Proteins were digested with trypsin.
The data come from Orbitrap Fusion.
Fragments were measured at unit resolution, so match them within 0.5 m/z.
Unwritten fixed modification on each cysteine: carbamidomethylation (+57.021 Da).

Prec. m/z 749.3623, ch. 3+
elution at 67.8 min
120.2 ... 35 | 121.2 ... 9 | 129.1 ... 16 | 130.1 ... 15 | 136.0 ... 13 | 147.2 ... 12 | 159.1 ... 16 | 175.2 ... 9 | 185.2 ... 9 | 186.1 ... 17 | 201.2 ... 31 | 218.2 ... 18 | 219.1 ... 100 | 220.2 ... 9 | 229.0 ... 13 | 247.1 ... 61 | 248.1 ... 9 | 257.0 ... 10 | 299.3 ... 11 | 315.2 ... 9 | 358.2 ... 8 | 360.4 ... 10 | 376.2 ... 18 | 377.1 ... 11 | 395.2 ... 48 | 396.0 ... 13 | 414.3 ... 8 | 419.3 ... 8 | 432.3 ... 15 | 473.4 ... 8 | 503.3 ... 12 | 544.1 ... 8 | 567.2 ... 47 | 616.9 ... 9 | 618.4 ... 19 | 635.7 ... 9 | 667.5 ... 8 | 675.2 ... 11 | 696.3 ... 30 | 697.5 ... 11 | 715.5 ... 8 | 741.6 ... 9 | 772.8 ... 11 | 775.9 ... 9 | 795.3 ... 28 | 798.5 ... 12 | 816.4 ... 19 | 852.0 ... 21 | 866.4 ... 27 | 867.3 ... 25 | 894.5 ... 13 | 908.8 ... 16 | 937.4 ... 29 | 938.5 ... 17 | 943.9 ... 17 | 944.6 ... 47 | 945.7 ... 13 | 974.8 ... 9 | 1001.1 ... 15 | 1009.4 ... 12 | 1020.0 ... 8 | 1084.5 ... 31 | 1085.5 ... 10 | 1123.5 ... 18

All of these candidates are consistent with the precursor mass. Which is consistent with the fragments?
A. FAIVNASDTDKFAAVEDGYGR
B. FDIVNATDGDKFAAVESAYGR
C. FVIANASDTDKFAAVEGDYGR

Answer: C

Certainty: 99%
Peaks accounted for: Imm-F (120.2); Imm-Y (136.0); y1 (175.2); a2 (219.1); b2 (247.1); y3 (395.2); y3 isotope (396.0); b4-17 (414.3); y15(3+) (544.1); y5 (567.2); y6 (696.3); y6 isotope (697.5); y14(2+) (772.8); b15(2+) (775.9); y7 (795.3); y15(2+) (816.4); y8 (866.4); y9 (937.4); y9 isotope (938.5); y18(2+) (943.9); y10 (1084.5); y10 isotope (1085.5)